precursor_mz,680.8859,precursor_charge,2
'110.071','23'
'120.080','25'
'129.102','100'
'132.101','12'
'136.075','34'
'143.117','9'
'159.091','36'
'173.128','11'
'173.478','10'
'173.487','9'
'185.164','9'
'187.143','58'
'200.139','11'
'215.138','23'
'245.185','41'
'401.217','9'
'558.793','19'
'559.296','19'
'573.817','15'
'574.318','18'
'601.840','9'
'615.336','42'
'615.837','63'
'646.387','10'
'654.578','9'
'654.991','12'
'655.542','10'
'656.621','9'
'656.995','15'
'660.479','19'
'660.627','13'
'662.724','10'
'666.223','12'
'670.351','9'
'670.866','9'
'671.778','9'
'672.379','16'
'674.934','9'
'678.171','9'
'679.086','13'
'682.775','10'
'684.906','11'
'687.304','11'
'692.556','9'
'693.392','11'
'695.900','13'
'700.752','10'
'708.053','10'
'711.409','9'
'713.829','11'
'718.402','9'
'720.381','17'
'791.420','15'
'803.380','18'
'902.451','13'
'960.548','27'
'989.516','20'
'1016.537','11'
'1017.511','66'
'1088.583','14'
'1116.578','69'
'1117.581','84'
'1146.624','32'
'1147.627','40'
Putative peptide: TLWYRAPEVLL, 99%
Modifications: none | Formula: C66H101N15O16 | Calculated monoisotopic mass: 1359.7551 Da | Precursor error: +1.6 ppm | Bonds covered: 7 of 10
Assignments: 132.10 (y1); 136.08 (imm(Y)); 159.09 (imm(W)); 187.14 (a2); 215.14 (b2); 245.19 (y2); 401.22 (b3); 558.79 (b9++); 559.30 (b9++ isotope); 573.82 (y9++); 574.32 (y9++ isotope); 615.34 (b10++); 615.84 (b10++ isotope); 720.38 (b5); 791.42 (b6); 960.55 (y8); 989.52 (a8); 1017.51 (b8); 1088.58 (a9); 1116.58 (b9); 1117.58 (b9 isotope); 1146.62 (y9); 1147.63 (y9 isotope)

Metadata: Source species: Homo sapiens. Conditions of this sample: run type: fraction series; strain: SK-N-MC expressing HLA-A*02:01; material: cells; health: Ewing sarcoma; treatment: interferon gamma; dose: 100 IU/mL; time: 24 h; extract: HLA class I peptides (bb7.2 immunoprecipitation); fraction: 7. There was no protease digestion in this experiment. Measured on Orbitrap Fusion (HCD).